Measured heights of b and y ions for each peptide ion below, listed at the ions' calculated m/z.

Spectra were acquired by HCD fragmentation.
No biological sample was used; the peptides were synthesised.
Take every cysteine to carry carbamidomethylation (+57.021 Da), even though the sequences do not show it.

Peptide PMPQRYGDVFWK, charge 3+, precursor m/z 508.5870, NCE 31
147.113	10	y1
229.101	12	b2
333.192	13	y2
473.216	2	b8++
480.261	5	y3
522.750	1	b9++
579.329	6	y4
599.804	3	y9++
648.330	100	y10++
713.850	13	y11++

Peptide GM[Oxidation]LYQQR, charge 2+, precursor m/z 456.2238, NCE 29
175.119	24	y1
205.064	52	b2
303.178	13	y2
318.148	11	b3
427.713	2	y6++
431.236	32	y3
594.299	60	y4
609.270	8	b5
707.383	100	y5

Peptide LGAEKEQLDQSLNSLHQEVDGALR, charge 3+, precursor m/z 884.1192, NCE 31
171.113	28	b2
175.119	32	y1
242.150	33	b3
288.203	7	y2
359.240	2	y3
371.193	32	b4
416.262	100	y4
492.753	2	b9++
499.287	14	b5
512.762	51	y9++
531.289	19	y5
556.783	4	b10++
569.304	9	y10++
600.299	5	b11++
612.820	9	y11++
628.330	21	b6
630.357	25	y6
669.842	19	y12++
726.384	14	y13++
756.389	18	b7
757.378	12	b14++
759.400	46	y7
769.900	18	y14++
833.929	12	y15++
869.473	21	b8
882.450	5	b16++
887.458	68	y8
891.442	28	y16++
946.479	5	b17++
947.984	18	y17++
984.500	12	b9
1011.000	4	b18++
1012.014	16	y18++
1024.517	68	y9
1060.535	5	b19++
1076.535	16	y19++
1112.558	5	b10
1118.048	4	b20++
1137.601	16	y10
1140.583	11	y20++
1199.590	5	b11
1205.104	2	y21++
1224.633	16	y11
1338.676	21	y12
1451.760	5	y13
1513.749	2	b14
1538.792	7	y14
1626.833	4	b15

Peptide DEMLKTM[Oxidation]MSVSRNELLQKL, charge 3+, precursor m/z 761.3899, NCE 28
132.102	20	y1
245.077	100	b2
260.197	100	y2
376.117	70	b3
388.255	10	y3
489.201	20	b4
833.437	70	y14++
834.873	40	b14++
891.415	60	b15++
897.484	50	y15++
947.957	60	b16++
954.026	30	y16++
1011.987	70	b17++
1019.547	30	y17++
1076.034	20	b18++

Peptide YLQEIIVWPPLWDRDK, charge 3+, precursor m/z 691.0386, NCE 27
147.113	3	y1
209.624	1	y3++
277.155	29	b2
405.213	15	b3
418.241	5	y3
465.246	6	y7++
513.772	100	y8++
533.268	3	y4
534.256	15	b4
606.812	36	y9++
647.340	13	b5
656.346	21	y10++
712.888	35	y11++
719.347	7	y5
760.424	9	b6
769.430	29	y12++
832.431	4	y6
833.951	32	y13++
859.492	10	b7
897.981	47	y14++
929.484	31	y7
954.523	7	y15++
1026.537	76	y8
1045.572	3	b8
1212.616	18	y9
1311.684	6	y10
1424.769	3	y11

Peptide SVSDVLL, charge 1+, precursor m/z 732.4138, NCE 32
187.108	83	b2
245.186	18	y2
274.140	31	b3
389.167	100	b4
488.235	36	b5

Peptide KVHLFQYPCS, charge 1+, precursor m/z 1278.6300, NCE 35
228.171	5	b2
266.081	11	y2
363.133	83	y3
365.230	33	b3
478.314	55	b4
526.197	21	y4
625.382	44	b5
753.441	60	b6
801.324	2	y6
916.504	100	b7
1013.557	4	b8
1051.467	15	y8
1173.587	2	b9

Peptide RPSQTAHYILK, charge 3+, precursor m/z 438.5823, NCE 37
147.113	36	y1
254.161	15	b2
260.197	20	y2
285.653	2	b5++
337.205	5	y5++
341.193	7	b3
373.281	5	y3
389.701	100	b7++
469.252	17	b4
471.233	22	b8++
527.775	2	b9++
536.344	9	y4
570.299	18	b5
641.337	81	b6
673.403	8	y5
744.440	2	y6
778.395	35	b7
941.459	3	b8

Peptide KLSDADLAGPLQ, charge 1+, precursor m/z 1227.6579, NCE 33
147.076	16	y1
242.186	6	b2
260.160	5	y2
329.218	5	b3
357.213	38	y3
414.235	49	y4
444.245	18	b4
485.272	13	y5
515.282	24	b5
598.356	15	y6
630.309	66	b6
743.393	54	b7
784.420	4	y8
814.430	100	b8
871.452	51	b9
968.505	10	b10
986.479	2	y10
1081.589	38	b11

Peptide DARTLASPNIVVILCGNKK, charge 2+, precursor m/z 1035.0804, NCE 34
147.113	62	y1
275.208	65	y2
389.251	27	y3
446.272	54	y4
463.738	27	b9++
520.280	100	b10++
557.304	19	b5
569.814	96	b11++
606.303	92	y5
619.349	50	b12++
628.341	35	b6
715.373	54	b7
719.387	96	y6
832.471	54	y7
926.469	92	b9
931.539	38	y8
977.567	100	y18++
1039.553	65	b10
1138.621	73	b11
1237.690	77	b12
1350.774	46	b13
1463.858	23	b14

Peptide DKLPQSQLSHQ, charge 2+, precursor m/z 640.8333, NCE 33
147.076	30	y1
244.129	100	b2
284.135	15	y2
357.213	57	b3
371.167	14	y3
414.204	2	y7++
462.730	30	y8++
484.251	8	y4
519.272	11	y9++
567.799	6	b10++
582.325	1	b5
583.320	6	y10++
612.310	4	y5
699.342	13	y6
797.415	2	b7
827.401	3	y7
910.499	1	b8
924.453	84	y8
997.531	2	b9
1037.537	10	y9
1134.590	1	b10

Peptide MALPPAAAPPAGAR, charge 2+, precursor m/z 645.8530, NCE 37
175.119	7	y1
203.085	32	b2
316.169	6	b3
439.746	36	y10++
471.267	7	y5
488.272	100	y11++
568.320	81	y6
639.357	27	y7
710.394	37	y8
781.432	39	y9
878.484	91	y10
975.537	45	y11
1159.658	2	y13